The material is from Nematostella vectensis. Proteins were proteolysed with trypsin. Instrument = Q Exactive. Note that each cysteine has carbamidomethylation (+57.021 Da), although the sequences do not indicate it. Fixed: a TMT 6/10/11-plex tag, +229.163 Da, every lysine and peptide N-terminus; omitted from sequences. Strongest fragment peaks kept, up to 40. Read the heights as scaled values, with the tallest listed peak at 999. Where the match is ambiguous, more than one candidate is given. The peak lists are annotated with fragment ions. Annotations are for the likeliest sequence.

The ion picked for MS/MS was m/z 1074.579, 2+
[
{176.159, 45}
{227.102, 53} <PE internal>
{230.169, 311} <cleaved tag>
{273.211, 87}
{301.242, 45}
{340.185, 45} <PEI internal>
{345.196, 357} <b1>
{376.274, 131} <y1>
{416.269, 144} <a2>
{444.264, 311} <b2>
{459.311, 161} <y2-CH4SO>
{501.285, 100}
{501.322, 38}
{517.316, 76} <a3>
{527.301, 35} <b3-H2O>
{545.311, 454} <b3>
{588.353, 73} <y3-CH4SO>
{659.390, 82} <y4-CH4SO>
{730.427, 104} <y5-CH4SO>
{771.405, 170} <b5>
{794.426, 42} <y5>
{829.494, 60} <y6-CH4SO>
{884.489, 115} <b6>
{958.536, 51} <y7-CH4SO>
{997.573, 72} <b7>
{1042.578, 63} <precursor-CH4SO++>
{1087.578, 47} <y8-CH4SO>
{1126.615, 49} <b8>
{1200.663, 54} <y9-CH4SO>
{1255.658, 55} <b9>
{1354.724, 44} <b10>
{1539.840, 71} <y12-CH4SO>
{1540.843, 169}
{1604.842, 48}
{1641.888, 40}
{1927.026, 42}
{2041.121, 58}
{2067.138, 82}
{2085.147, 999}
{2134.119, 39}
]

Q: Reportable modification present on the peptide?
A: Yes - oxidation on M14.

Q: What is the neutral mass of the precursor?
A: The calculation (m/z − 1.00728) × 2 returns 2147.143 Da.

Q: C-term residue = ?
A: Lysine (K).

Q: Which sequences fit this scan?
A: DVTPEILEEVAAEM[Oxidation]K, probability 0.99

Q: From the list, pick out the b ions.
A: b1, b2, b3, b5, b6, b7, b8, b9 and b10.

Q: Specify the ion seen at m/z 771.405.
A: Identity of m/z 771.405: b5 - the first 5 residues (DVTPE), charge 1+.

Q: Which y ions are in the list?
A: y1 and y5.